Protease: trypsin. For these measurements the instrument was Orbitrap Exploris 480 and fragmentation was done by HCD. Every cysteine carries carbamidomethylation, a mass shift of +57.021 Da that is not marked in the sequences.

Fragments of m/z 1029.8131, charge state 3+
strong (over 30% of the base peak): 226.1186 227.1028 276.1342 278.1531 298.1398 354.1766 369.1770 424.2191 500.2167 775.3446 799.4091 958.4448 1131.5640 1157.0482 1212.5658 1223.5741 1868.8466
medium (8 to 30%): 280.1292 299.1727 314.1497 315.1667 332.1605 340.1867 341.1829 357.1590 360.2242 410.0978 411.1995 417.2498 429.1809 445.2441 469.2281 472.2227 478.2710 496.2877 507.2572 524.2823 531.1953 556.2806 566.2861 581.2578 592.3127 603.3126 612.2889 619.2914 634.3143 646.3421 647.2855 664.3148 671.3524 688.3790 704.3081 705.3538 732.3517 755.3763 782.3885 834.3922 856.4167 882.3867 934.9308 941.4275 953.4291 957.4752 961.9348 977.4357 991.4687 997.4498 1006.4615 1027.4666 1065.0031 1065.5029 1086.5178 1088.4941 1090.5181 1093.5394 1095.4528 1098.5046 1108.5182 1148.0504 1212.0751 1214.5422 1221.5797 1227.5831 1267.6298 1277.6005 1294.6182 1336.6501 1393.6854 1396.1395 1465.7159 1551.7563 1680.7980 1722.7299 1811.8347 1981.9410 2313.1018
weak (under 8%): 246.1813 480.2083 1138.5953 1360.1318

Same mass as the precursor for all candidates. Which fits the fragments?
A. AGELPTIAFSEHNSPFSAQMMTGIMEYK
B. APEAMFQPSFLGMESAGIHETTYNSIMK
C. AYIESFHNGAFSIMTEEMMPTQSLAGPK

Answer: B, APEAMFQPSFLGMESAGIHETTYNSIMK.

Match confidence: near certain, 99%
Ion assignments:
mz,ion
226.12,internal-QP
227.10,internal-PE
276.13,internal-FQ
278.15,y2
280.13,b3-H2O
298.14,b3
314.15,internal-PSF-H2O
315.17,internal-NSI
332.16,internal-PSF
341.18,a4
369.18,b4
429.18,internal-PEAM
445.24,internal-PSFL
472.22,a5
478.27,y4
480.21,internal-TTYN
500.22,b5
592.31,y5
612.29,y10++
619.29,a6
647.29,b6
704.31,internal-PEAMFQ
755.38,y6
775.34,b7
856.42,y7
934.93,y17++
941.43,b9-H2O
957.48,y8
991.47,y18++
1065.00,y19++
1065.50,y19++ iso1
1086.52,y9
1088.49,b10-H2O
1108.52,y20++
1148.05,y21-H2O++
1157.05,y21++
1212.08,y22-H2O++
1212.57,y22-NH3++
1223.57,y10
1294.62,y23++
1336.65,y11
1360.13,y24++
1393.69,y12
1551.76,y14
1680.80,y15
1811.83,y16
1868.85,y17
1981.94,y18
2313.10,y21